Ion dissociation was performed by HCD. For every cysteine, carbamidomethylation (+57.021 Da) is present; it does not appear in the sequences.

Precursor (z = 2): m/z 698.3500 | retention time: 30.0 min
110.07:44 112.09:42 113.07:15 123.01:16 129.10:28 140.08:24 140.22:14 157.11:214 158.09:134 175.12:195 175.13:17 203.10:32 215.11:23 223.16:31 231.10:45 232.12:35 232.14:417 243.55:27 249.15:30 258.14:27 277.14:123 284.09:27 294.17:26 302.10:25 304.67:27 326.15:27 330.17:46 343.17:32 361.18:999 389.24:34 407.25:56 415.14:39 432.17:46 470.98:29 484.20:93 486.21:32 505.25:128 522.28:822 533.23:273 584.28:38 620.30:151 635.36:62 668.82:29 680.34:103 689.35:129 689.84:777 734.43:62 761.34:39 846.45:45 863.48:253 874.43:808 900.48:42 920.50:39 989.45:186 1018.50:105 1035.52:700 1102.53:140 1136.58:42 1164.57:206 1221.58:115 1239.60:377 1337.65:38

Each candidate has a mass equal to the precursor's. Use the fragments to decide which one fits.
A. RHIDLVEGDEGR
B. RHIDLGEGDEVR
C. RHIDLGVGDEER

Best fit: A

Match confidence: secure
Assigned peaks: imm(H) 110.07 | imm(R-NH3) 112.09 | y1-H2O 157.11 | y1-NH3 158.09 | y1 175.12 | y2-NH3 215.11 | y2 232.14 | b2-NH3 277.14 | internal-EGD-H2O 284.09 | b2 294.17 | internal-EGD 302.10 | y3-H2O 343.17 | y3 361.18 | b3-H2O 389.24 | b3 407.25 | b4-NH3 505.25 | b4 522.28 | y5 533.23 | y11²⁺ 620.30 | b5 635.36 | p-H2O²⁺ 689.35 | p-NH3²⁺ 689.84 | b6 734.43 | y7 761.34 | b7-NH3 846.45 | b7 863.48 | y8 874.43 | b8 920.50 | y9 989.45 | b9-NH3 1018.50 | b9 1035.52 | y10 1102.53 | b10 1164.57 | b11 1221.58 | y11 1239.60